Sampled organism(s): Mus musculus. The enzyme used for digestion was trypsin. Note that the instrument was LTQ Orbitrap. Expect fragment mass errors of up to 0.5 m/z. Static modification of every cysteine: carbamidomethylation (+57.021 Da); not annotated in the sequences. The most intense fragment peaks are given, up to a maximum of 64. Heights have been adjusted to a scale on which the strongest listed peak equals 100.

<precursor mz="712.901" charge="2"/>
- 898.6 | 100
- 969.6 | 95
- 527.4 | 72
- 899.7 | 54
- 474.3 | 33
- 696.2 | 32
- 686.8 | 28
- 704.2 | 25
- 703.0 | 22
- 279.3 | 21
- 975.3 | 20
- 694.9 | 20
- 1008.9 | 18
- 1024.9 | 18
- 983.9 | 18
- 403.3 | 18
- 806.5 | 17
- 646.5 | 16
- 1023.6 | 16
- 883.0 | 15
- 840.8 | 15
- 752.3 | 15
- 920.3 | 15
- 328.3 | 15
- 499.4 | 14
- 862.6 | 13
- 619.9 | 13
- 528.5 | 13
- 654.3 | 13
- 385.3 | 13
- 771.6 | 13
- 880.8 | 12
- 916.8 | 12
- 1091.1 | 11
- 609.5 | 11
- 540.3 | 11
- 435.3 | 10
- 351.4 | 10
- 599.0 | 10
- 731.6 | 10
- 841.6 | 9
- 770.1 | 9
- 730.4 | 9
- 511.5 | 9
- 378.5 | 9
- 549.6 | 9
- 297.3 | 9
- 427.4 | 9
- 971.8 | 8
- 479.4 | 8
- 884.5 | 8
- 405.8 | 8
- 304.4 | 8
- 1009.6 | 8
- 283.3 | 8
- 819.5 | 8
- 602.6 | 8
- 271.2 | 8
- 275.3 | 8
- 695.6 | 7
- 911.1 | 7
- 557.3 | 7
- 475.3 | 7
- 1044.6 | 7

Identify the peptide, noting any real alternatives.
AAGQKAPAQKAAGQK - 0.99

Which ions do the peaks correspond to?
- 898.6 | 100 y9
- 969.6 | 95 y10
- 527.4 | 72 b6
- 899.7 | 54 y9+i
- 474.3 | 33 y5
- 696.2 | 32 ?
- 686.8 | 28 ?
- 704.2 | 25 parent-H2O^2
- 703.0 | 22 ?
- 279.3 | 21 ?
- 975.3 | 20 ?
- 694.9 | 20 ?
- 1008.9 | 18 ?
- 1024.9 | 18 ?
- 983.9 | 18 ?
- 403.3 | 18 y4
- 806.5 | 17 b9-NH3
- 646.5 | 16 ?
- 1023.6 | 16 ?
- 883.0 | 15 ?
- 840.8 | 15 ?
- 752.3 | 15 ?
- 920.3 | 15 ?
- 328.3 | 15 b4
- 499.4 | 14 a6
- 862.6 | 13 ?
- 619.9 | 13 ?
- 528.5 | 13 b6+i
- 654.3 | 13 ?
- 385.3 | 13 y4-H2O
- 771.6 | 13 ?
- 880.8 | 12 ?
- 916.8 | 12 ?
- 1091.1 | 11 ?
- 609.5 | 11 ?
- 540.3 | 11 ?
- 435.3 | 10 ?
- 351.4 | 10 ?
- 599.0 | 10 ?
- 731.6 | 10 ?
- 841.6 | 9 ?
- 770.1 | 9 ?
- 730.4 | 9 y7
- 511.5 | 9 ?
- 378.5 | 9 ?
- 549.6 | 9 y11^2
- 297.3 | 9 ?
- 427.4 | 9 ?
- 971.8 | 8 ?
- 479.4 | 8 ?
- 884.5 | 8 ?
- 405.8 | 8 ?
- 304.4 | 8 ?
- 1009.6 | 8 ?
- 283.3 | 8 ?
- 819.5 | 8 ?
- 602.6 | 8 y6
- 271.2 | 8 ?
- 275.3 | 8 y2
- 695.6 | 7 b8
- 911.1 | 7 ?
- 557.3 | 7 ?
- 475.3 | 7 y5+i
- 1044.6 | 7 ?

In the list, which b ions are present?
b4, b6 and b8.

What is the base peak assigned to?
What appears at m/z 898.6 is y9, namely the last 9 residues (PAQKAAGQK), charge 1+.